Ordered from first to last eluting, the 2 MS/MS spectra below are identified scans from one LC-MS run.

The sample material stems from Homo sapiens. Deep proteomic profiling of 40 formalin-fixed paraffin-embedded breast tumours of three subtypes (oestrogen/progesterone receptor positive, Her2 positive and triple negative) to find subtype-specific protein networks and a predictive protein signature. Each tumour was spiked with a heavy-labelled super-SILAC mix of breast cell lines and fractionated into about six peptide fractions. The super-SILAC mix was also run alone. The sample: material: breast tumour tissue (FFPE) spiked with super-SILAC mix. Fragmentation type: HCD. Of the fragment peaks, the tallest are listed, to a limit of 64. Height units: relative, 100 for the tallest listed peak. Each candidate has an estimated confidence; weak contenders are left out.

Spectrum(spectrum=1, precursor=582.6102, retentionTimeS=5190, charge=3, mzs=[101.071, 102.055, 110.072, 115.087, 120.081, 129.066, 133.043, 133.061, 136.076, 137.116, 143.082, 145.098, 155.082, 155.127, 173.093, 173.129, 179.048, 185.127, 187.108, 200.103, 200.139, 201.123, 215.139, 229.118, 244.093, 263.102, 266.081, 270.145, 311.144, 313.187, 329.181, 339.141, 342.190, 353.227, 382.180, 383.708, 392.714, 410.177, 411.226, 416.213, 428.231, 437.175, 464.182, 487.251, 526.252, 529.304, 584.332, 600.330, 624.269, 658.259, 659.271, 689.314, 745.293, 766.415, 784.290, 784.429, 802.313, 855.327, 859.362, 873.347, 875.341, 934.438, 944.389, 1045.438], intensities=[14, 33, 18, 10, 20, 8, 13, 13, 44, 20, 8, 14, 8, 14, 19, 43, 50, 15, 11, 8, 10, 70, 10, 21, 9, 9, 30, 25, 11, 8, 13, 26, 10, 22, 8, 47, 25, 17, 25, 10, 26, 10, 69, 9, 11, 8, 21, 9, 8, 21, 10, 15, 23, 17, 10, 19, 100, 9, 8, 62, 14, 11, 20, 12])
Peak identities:
- y(1) +C[Carbamidomethyl], 179.048
- y(2) +S, 266.081
- y(4) +PT, 464.182
- y(6) +GH, 658.259
- y(7) +S, 745.293
- y(8) +G, 802.313
- y(9) +A, 873.347
- y(9)++, 437.175
- y(10) +A, 944.389
- y(11) +T, 1045.438
- b(2) +IS, 201.123
- b(5) +SIQ, 529.304
- b(6) +A, 600.330
- b(3)-H2O, 270.145
- a(2), 173.129
- internal AA-CO, 115.087
- internal AG, 129.066
- internal AA, 143.082
- internal AT-CO, 145.098
- internal AT-H2O, 155.082
- internal AT, 173.093
- internal QA, 200.103
- internal IQA, 313.187
- internal SIQ, 329.181
- internal GSGH, 339.141
- internal SSIQ, 416.213
- immonium Q, 101.071
- immonium H, 110.072
- immonium C(cam), 133.043
Best candidate: ISSIQATTAAGSGHPTSC[Carbamidomethyl] [high]
Calculated monoisotopic mass: 1744.8050 Da
Precursor mass error: +2.2 ppm
Protein's organism: Homo sapiens
Residues the ladder does not order: I1-S2, S3-Q5, G13-H14, P15-T16

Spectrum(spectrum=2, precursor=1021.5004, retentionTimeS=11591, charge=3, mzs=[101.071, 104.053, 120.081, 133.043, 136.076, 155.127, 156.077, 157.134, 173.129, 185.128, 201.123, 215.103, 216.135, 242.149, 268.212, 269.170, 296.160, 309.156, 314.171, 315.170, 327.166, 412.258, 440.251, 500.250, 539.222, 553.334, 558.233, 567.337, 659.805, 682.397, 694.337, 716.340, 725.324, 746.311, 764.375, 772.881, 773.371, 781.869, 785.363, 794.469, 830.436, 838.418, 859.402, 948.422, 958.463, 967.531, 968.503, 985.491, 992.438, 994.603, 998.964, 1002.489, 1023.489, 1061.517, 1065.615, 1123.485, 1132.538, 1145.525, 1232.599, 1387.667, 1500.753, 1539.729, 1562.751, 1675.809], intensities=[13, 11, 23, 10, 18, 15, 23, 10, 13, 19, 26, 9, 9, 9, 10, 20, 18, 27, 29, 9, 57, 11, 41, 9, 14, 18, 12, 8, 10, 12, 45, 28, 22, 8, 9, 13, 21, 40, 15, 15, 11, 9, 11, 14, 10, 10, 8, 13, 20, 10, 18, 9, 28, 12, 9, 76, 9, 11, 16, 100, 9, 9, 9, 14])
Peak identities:
- y(1) +H, 156.077
- y(5), 558.233
- y(7) +NI, 785.363
- y(8) +Y, 948.422
- y(9) +L, 1061.517
- y(10) +A, 1132.538
- y(13) +PGT, 1387.667
- y(13)++, 694.337
- y(14) +I, 1500.753
- y(27)+++, 1002.489
- b(5), 539.222
- b(9), 992.438
- b(10) +M, 1123.485
- b(13)++ +PTQ, 725.324
- b(14)++ +I, 781.869
- b(15) +I, 1675.809
- b(15)++, 838.418
- internal AL-CO, 157.134
- internal AL, 185.128
- internal QI, 242.149
- internal PTQ-H2O, 309.156
- internal PTQ, 327.166
- internal PTQI, 440.251
- internal PTQII, 553.334
- immonium Q, 101.071
- immonium M, 104.053
- immonium Y, 136.076
Best candidate: GQSHEPENLMPTQIIPGTALYNIGDMVH [fairly high]
Calculated monoisotopic mass: 3061.4637 Da
Precursor mass error: +5.1 ppm
Protein's organism: Homo sapiens
Residues the ladder does not order: Q2-E5, P6-L9, P11-Q13, P16-T18, N22-I23, G24-V27